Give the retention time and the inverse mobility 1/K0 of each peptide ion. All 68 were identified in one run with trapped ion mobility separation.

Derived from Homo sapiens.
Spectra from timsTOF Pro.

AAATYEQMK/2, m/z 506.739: 20.7 min, 1/K0 0.847
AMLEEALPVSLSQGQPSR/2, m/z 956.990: 69.8 min, 1/K0 1.157
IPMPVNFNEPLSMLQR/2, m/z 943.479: 92.4 min, 1/K0 1.144
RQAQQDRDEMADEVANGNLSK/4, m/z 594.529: 31.5 min, 1/K0 0.871
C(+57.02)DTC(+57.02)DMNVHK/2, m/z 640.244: 15.9 min, 1/K0 0.915
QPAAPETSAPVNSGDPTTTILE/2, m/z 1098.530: 64.7 min, 1/K0 1.222
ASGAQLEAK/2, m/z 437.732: 7.8 min, 1/K0 0.807
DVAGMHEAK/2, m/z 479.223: 12.6 min, 1/K0 0.823
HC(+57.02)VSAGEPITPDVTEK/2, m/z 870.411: 35.9 min, 1/K0 1.069
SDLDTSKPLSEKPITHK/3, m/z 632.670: 27.2 min, 1/K0 0.905
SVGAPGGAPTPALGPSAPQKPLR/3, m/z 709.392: 45.6 min, 1/K0 0.995
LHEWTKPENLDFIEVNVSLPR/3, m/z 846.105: 77.3 min, 1/K0 0.986
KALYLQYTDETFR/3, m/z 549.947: 53.7 min, 1/K0 0.843
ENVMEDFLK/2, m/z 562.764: 67.4 min, 1/K0 0.905
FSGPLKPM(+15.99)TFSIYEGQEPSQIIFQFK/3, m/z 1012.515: 90.0 min, 1/K0 1.208
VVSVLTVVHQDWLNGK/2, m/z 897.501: 75.5 min, 1/K0 1.194
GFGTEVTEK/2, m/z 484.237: 27.3 min, 1/K0 0.822
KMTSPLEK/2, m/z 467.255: 17.3 min, 1/K0 0.853
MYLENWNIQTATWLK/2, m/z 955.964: 88.7 min, 1/K0 1.158
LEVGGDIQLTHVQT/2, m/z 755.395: 59.5 min, 1/K0 1.042
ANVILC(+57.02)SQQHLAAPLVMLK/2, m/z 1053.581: 73.7 min, 1/K0 1.295
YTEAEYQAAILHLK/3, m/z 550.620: 57.5 min, 1/K0 0.883
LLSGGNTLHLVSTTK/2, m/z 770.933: 46.1 min, 1/K0 1.104
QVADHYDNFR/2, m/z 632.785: 27.1 min, 1/K0 0.943
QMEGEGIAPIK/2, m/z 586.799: 39.4 min, 1/K0 0.925
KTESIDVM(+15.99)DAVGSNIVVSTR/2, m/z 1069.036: 56.1 min, 1/K0 1.251
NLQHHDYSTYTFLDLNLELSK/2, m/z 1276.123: 77.1 min, 1/K0 1.337
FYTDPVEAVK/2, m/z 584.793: 49.4 min, 1/K0 0.877
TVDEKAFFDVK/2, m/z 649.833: 42.5 min, 1/K0 0.985
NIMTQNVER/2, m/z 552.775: 29.5 min, 1/K0 0.863
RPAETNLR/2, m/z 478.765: 3.8 min, 1/K0 0.830
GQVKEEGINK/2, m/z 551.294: 4.1 min, 1/K0 0.870
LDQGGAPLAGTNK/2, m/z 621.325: 27.9 min, 1/K0 0.930
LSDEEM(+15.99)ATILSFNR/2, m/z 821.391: 61.5 min, 1/K0 1.058
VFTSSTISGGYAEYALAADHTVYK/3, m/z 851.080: 69.5 min, 1/K0 1.075
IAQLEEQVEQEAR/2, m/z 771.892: 46.3 min, 1/K0 1.028
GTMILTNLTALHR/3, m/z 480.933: 61.3 min, 1/K0 0.780
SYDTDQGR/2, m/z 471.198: 3.3 min, 1/K0 0.797
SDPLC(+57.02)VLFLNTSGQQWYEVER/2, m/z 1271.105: 99.6 min, 1/K0 1.289
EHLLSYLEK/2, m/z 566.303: 45.0 min, 1/K0 0.913
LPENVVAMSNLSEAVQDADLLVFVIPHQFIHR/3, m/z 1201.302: 110.6 min, 1/K0 1.277
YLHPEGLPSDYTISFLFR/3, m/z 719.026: 90.6 min, 1/K0 0.917
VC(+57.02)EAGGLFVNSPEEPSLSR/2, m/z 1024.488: 62.8 min, 1/K0 1.177
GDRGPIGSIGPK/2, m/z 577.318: 29.1 min, 1/K0 0.908
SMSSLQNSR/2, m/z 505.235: 17.1 min, 1/K0 0.845
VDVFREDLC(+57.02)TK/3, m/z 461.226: 43.7 min, 1/K0 0.768
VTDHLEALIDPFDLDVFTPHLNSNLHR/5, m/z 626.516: 95.5 min, 1/K0 0.902
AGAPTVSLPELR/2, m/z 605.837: 59.4 min, 1/K0 0.900
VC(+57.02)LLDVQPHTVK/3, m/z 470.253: 45.9 min, 1/K0 0.790
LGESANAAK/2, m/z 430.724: 5.2 min, 1/K0 0.773
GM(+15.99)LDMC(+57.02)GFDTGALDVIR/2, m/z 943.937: 83.1 min, 1/K0 1.128
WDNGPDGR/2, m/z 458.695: 17.8 min, 1/K0 0.779
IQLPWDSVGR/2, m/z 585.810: 67.7 min, 1/K0 0.882
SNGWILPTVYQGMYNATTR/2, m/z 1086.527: 86.3 min, 1/K0 1.265
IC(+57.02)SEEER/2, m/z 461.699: 1.4 min, 1/K0 0.807
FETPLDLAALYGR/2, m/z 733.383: 88.6 min, 1/K0 0.999
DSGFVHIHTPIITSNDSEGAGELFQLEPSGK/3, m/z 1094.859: 81.7 min, 1/K0 1.092
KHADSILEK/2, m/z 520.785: 66.0 min, 1/K0 0.860
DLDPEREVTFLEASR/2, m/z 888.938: 69.1 min, 1/K0 1.106
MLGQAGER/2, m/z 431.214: 17.3 min, 1/K0 0.788
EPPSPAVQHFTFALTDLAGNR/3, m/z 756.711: 78.5 min, 1/K0 0.924
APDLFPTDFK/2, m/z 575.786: 66.1 min, 1/K0 0.895
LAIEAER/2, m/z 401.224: 27.6 min, 1/K0 0.765
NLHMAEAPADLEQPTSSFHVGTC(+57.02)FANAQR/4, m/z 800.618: 63.5 min, 1/K0 1.052
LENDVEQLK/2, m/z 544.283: 33.0 min, 1/K0 0.905
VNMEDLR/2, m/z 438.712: 33.7 min, 1/K0 0.790
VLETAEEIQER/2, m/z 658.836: 37.3 min, 1/K0 0.950
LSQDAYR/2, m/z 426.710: 17.7 min, 1/K0 0.765